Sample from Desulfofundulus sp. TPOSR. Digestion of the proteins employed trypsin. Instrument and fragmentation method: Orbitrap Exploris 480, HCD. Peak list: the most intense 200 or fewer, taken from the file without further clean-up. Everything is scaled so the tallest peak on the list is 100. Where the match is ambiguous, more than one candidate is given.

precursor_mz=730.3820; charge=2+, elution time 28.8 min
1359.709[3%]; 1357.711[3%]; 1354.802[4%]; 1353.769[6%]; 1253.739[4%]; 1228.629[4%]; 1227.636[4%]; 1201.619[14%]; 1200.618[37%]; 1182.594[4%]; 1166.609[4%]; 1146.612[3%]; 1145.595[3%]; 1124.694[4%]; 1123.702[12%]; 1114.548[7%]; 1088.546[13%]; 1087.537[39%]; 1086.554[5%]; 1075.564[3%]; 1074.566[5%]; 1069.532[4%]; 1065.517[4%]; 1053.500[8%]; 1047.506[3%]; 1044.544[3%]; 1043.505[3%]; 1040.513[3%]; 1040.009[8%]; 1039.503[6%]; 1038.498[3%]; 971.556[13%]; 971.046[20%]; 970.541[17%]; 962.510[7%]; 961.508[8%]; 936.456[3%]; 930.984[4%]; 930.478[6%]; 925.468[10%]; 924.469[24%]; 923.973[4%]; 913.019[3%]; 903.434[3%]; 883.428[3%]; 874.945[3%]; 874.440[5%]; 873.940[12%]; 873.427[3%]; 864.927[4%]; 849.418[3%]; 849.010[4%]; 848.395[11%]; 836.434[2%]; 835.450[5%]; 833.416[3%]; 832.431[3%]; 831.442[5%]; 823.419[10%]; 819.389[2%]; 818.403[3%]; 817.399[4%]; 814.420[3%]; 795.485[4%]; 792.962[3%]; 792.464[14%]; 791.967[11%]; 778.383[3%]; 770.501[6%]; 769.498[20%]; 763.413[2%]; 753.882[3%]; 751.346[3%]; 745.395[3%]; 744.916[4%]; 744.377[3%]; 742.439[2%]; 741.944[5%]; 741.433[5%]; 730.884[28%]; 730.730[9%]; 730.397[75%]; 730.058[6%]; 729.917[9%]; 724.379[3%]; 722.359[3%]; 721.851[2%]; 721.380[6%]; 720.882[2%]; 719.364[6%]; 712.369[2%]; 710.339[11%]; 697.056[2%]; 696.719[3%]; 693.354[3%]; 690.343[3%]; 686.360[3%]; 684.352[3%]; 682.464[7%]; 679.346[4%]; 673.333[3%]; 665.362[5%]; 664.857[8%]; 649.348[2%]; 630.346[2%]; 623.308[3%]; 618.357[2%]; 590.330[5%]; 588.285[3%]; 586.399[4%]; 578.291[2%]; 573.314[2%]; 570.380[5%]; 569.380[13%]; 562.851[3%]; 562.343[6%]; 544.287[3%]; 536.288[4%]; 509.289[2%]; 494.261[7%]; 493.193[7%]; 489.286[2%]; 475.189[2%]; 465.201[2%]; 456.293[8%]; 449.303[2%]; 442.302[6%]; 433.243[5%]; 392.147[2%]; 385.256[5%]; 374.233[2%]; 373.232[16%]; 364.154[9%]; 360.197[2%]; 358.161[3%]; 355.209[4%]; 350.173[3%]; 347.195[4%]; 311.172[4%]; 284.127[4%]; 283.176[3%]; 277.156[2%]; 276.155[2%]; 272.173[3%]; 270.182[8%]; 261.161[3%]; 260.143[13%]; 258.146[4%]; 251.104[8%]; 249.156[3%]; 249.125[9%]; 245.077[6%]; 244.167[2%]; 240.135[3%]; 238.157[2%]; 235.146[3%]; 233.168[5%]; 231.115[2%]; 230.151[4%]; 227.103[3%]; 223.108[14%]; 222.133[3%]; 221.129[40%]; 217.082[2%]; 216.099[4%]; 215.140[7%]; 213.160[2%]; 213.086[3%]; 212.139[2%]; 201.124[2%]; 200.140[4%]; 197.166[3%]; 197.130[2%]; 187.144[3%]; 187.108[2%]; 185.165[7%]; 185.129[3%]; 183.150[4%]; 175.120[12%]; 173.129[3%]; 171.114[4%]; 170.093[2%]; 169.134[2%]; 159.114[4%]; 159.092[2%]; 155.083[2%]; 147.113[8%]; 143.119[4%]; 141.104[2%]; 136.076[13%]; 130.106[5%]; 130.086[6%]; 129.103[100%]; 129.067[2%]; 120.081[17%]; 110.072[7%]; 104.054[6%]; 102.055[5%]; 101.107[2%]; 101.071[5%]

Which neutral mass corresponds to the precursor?
Computed: 1458.749 Da. Method: (m/z − 1.00728) × 2.

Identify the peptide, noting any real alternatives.
  MKLYTISEFAEK (99%)

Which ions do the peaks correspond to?
129.103 → y(1)-H2O
1087.537 → y(9)
1200.618 → y(10)
924.469 → y(8)
120.081 → imm F
373.232 → b(3)
1201.619 → y(10) M+1
260.143 → b(2)
136.076 → imm Y
1088.546 → y(9) M+1
710.339 → y(6)
823.419 → y(7)
925.468 → y(8) M+1
364.154 → int. SEF
147.113 → y(1)
664.857 → y(11)++
494.261 → y(4)
721.380 → precursor-H2O++
104.054 → imm M
130.086 → y(1)-NH3
130.106 → y(1)-H2O M+1
665.362 → y(11)++ M+1
102.055 → imm E
1166.609 → b(10)-H2O
347.195 → y(3)
1069.532 → y(9)-H2O
536.288 → b(4)
1182.594 → y(10)-H2O
258.146 → y(2)-H2O
623.308 → y(5)
276.155 → y(2)
374.233 → b(3) M+1
101.107 → imm K

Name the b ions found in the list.
b2, b3 and b4.